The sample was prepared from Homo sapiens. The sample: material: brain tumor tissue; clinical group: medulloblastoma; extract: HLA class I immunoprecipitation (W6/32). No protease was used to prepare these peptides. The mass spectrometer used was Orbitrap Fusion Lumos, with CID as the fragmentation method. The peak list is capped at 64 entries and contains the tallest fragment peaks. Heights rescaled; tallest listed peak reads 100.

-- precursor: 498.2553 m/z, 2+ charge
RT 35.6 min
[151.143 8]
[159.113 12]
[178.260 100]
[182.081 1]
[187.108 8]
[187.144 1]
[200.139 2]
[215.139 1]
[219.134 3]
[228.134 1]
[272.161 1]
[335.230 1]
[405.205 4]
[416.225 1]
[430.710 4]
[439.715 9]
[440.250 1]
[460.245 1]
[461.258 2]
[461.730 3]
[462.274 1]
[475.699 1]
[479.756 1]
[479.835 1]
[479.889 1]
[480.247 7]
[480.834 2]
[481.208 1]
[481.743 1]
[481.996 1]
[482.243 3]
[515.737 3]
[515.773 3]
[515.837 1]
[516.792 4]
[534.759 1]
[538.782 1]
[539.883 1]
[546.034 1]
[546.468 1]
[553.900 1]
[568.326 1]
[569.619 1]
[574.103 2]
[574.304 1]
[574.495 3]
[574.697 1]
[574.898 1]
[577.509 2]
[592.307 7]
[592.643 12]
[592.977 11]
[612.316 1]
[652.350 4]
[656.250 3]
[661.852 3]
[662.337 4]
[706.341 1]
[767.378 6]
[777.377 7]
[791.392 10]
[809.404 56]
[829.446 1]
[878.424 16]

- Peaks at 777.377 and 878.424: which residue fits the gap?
  Gap 101.047: threonine (T), residue mass 101.048.

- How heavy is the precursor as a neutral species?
  The m/z less the proton mass (1.00728), all multiplied by 2, is 994.496 Da.

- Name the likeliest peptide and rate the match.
  SVFKDEATV
Probability: 99%
Other contenders: none close

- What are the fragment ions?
  159.113 [a2], 187.108 [b2], 219.134 [y2], 272.161 [y3-H2O], 405.205 [y7 2+], 430.710 [b8-H2O 2+], 439.715 [b8 2+], 462.274 [b4], 662.337 [y6], 706.341 [b6], 777.377 [b7], 791.392 [y7-H2O], 809.404 [y7], 878.424 [b8]

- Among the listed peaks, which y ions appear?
  y2, y6 and y7.

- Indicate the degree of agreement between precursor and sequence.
  Taking 498.2558 as the calculated m/z, the error equals -1.1 ppm.

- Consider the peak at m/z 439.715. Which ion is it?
  m/z 439.715 is identified as b8 2+, representing the first 8 residues (SVFKDEAT), charge 2+.

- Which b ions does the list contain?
  b2, b4, b6, b7 and b8.